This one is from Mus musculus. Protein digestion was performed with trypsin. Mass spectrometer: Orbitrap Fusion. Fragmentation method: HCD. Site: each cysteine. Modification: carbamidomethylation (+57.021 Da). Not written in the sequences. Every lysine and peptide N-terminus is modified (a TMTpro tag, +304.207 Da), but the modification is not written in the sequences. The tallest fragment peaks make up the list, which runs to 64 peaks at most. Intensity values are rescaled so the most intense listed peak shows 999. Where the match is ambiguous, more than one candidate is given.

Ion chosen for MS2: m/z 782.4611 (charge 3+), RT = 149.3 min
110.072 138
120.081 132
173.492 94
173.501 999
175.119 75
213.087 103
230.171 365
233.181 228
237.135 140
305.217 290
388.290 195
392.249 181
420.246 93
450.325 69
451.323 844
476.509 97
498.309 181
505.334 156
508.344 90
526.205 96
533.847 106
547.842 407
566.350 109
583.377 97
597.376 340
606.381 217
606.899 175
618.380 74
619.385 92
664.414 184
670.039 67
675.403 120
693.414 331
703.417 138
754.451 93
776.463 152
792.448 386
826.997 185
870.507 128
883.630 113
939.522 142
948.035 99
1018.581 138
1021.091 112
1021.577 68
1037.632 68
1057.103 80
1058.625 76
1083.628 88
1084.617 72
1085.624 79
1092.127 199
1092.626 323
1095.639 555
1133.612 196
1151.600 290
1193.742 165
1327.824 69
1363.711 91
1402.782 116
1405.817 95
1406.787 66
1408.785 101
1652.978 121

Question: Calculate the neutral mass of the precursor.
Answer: From (m/z − 1.00728) × 3 we get 2344.361 Da.

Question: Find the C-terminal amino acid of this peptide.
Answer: K, lysine.

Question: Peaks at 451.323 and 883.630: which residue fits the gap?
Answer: Subtraction gives 432.307, which matches the residue mass of lysine (K) with a TMTpro tag (432.302).

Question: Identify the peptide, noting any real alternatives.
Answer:
1) SLTSPLDDTEVKK (confident, 99%)

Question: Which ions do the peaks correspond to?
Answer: 451.323 [y1] | 883.630 [y2] | 606.899 [y5^2] | 1327.824 [y6] | 664.414 [y6^2] | 1652.978 [y9] | 826.997 [y9^2] | 870.507 [y10^2] | 392.249 [b1] | 505.334 [b2] | 606.381 [b3] | 693.414 [b4] | 1018.581 [b7] | 1133.612 [b8] | 1363.711 [b10] | 948.035 [b12^2] | 675.403 [b4-H2O] | 939.522 [b12-NH3^2] | 776.463 [precursor-H2O^3] | 305.217 [whole tag]

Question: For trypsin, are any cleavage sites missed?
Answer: 1: after K12.

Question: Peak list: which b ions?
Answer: b1, b2, b3, b4, b7, b8, b10 and b12.